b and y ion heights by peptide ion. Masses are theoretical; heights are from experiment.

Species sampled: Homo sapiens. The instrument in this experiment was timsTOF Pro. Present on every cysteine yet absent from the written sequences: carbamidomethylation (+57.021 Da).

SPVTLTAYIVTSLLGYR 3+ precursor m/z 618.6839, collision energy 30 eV
338.182 919 y2
395.204 824 y3
498.292 793 b5
508.288 999 y4
708.404 555 y6
809.452 698 y7
908.520 143 y8
946.524 602 b9

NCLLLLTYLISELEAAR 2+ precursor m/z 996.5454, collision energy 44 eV
275.081 539 b2
317.193 58 y3
388.165 850 b3
446.236 337 y4
501.249 999 b4
559.320 156 y5
614.333 610 b5
688.362 58 y6
727.417 266 b6
775.394 675 y7
828.465 58 b7
888.479 58 y8
991.528 266 b8
1001.563 435 y9
1104.612 500 b9
1164.626 525 y10
1217.696 363 b10
1265.674 214 y11
1378.758 376 y12
1433.771 246 b12
1491.842 58 y13
1604.926 175 y14

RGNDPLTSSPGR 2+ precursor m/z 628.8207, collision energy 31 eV
329.193 855 y3
416.225 999 y4
928.448 500 b9
929.469 592 y9
1082.522 131 b11
1100.533 526 y11

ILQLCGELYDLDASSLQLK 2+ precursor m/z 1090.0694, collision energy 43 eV
355.234 724 b3
388.255 575 y3
468.318 562 b4
501.340 112 y4
588.372 575 y5
628.349 524 b5
675.404 662 y6
685.370 999 b6
746.441 262 y7
814.413 300 b7
861.468 300 y8
927.497 387 b8
974.552 562 y9
1089.579 575 y10
1090.560 137 b9
1252.642 512 y11
1318.671 125 b11
1365.726 125 y12
1433.698 125 b12
1504.735 137 b13
1551.790 137 y14

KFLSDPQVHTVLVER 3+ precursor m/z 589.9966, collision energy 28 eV
403.230 284 y3
408.716 358 b7^2
427.248 559 y7^2
516.314 321 y4
526.780 183 b9^2
540.812 651 y9^2
589.338 843 y10^2
591.314 403 b5
615.382 752 y5
646.852 440 y11^2
683.380 220 b12^2
688.366 330 b6
690.367 82 y12^2
716.430 275 y6
746.910 999 y13^2
816.425 358 b7
820.444 641 y14^2
853.489 412 y7
915.493 477 b8
952.557 559 y8
1080.616 183 y9
1177.669 412 y10

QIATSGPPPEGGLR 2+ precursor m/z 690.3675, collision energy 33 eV
242.150 609 b2
288.203 755 y2
313.187 597 b3
402.246 670 y4
414.235 500 b4
501.267 512 b5
531.289 463 y5
558.288 353 b6
628.341 110 y6
725.394 329 y7
822.447 634 y8
879.468 378 y9
966.500 999 y10
1067.548 938 y11
1138.585 548 y12
1205.616 402 b13
1251.669 500 y13

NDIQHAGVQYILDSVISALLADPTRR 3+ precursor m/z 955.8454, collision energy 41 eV
343.161 662 b3
529.320 237 y4
606.857 350 y11^2
835.406 999 b8
952.036 275 y17^2
1094.110 575 y20^2
1129.629 137 y21^2
1346.209 587 b25^2

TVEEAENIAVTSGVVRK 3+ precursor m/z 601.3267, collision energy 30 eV
330.166 793 b3
558.372 143 y5
645.404 634 y6
736.907 999 y14^2
746.452 428 y7
801.428 967 y15^2
845.520 698 y8
850.963 761 y16^2
916.557 143 y9
1343.764 159 y13

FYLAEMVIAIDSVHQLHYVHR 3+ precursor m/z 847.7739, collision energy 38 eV
311.139 559 b2
312.178 829 y2
424.223 470 b3
495.260 120 b4
545.289 969 y8^2
574.310 110 y4
624.303 430 b5
711.369 190 y5
752.394 320 y12^2
755.343 470 b6
787.913 320 y13^2
795.405 400 b14^2
824.453 400 y6
844.455 370 y14^2
893.989 450 y15^2
952.511 90 y7
1024.031 999 y17^2
1059.549 629 y18^2
1116.091 589 y19^2
1275.671 310 y10

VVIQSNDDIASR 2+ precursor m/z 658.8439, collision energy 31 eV
333.188 293 y3
440.287 452 b4
446.272 246 y4
676.326 412 y6
790.369 206 y7
877.401 999 y8
1005.460 333 y9
1118.544 373 y10